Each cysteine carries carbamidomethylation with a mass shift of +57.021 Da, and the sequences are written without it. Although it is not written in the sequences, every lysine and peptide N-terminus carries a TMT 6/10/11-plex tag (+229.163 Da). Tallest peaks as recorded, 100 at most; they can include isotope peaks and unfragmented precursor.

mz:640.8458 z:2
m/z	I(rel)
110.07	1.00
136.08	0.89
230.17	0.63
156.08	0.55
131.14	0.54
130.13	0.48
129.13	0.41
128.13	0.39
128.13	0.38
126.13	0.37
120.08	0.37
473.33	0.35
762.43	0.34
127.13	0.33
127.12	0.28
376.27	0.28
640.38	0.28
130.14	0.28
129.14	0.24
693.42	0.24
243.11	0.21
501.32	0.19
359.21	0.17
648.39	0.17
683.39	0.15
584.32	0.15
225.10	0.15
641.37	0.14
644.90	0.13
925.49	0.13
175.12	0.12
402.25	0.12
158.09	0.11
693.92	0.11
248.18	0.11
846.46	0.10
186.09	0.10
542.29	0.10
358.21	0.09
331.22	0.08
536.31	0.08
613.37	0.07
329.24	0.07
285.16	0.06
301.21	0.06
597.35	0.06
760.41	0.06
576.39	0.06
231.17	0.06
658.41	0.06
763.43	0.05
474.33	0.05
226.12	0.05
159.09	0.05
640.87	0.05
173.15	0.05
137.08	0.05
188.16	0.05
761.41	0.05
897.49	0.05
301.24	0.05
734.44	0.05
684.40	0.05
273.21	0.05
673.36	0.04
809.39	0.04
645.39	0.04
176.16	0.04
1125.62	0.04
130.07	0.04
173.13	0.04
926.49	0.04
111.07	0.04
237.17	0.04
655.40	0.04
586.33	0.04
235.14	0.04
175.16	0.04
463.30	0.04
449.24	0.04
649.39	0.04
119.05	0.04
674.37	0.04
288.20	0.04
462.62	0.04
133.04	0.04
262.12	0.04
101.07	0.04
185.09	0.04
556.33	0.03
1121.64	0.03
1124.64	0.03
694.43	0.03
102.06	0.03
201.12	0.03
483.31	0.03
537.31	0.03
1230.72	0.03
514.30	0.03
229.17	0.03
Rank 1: ATVFNYLSH [confident, 99%]
Modifications: only the fixed ones; Formula: C57[13C]4H90N13[15N]O16; Monoisotopic mass: 1279.6764 Da; Precursor mass error: +0.5 ppm; Share of listed intensity explained: 67%; Cleavages seen: 8 of 8; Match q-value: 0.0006; Organism: Bos taurus; Cleavage: one end was not made by the enzyme
Fragment annotation: Imm-H at 110.07, Imm-H 13C at 111.07, Imm-F at 120.08, reporter ion at 126.13, reporter ion at 127.12, reporter ion at 127.13, reporter ion at 128.13, reporter ion at 128.13, reporter ion at 129.13, reporter ion at 129.14, reporter ion at 130.13, reporter ion at 130.14, reporter ion at 131.14, Imm-Y at 136.08, Imm-Y 13C at 137.08, y1 at 156.08, int(TV-CO) at 173.13, int(TV) at 201.12, y2-H2O at 225.10, whole tag at 230.17, whole tag 13C at 231.17, y2 at 243.11, int(FN) at 262.12, a1 at 273.21, b1 at 301.21, b2 at 402.25, a3 at 473.33, b3-H2O at 483.31, b3 at 501.32, b4 at 648.39, b4 13C at 649.39, a5 at 734.44, b5 at 762.43, b6 at 925.49, b6 13C at 926.49, b8 at 1125.62

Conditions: Organism of origin: Bos taurus. Sample conditions: strain: Holstein; material: blood plasma. The digest was prepared with trypsin. MS/MS acquired on Q Exactive Plus.